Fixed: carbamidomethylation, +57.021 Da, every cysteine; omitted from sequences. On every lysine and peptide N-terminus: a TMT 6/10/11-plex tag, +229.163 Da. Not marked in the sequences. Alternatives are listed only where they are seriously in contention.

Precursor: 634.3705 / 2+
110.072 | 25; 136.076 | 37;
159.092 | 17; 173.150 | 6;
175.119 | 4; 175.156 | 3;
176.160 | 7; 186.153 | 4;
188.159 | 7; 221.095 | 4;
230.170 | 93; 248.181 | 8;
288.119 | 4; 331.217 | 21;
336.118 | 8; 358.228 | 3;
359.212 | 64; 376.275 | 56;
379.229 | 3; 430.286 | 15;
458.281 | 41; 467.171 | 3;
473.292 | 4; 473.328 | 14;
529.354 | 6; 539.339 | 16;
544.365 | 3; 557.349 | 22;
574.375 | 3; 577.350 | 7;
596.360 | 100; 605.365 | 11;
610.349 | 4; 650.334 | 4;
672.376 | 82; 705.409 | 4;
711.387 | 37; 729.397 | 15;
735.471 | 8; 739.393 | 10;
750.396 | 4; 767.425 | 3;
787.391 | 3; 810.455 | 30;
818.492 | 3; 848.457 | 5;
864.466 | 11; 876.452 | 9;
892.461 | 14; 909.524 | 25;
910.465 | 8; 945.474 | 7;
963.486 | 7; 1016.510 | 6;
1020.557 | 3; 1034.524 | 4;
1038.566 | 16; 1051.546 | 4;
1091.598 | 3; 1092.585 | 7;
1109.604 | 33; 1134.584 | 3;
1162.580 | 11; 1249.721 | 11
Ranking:
#1 EVVDGYK | 99%
Modified residues: only the fixed ones
Calculated mass: 1266.7225 Da
Error: +3.1 ppm
Bond coverage: 6 of 6
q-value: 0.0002
Protein's organism: Staphylococcus aureus
Fragment ions: 376.28: y1, 539.34: y2, 596.36: y3, 711.39: y4, 810.46: y5, 909.52: y6, 359.21: b1, 458.28: b2, 557.35: b3, 672.38: b4, 729.40: b5, 892.46: b6, 331.22: a1, 430.29: a2, 529.35: a3, 864.47: a6, 336.12: int. DGY, 136.08: imm. Y, 230.17: tag ion

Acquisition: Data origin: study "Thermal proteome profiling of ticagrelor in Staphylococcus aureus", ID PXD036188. Sample from Staphylococcus aureus. Experimental condition: tmt mix: ticagrelor doses and temperatures (2D thermal proteome profiling). Digestion enzyme: trypsin. The mass spectrometer was Q Exactive.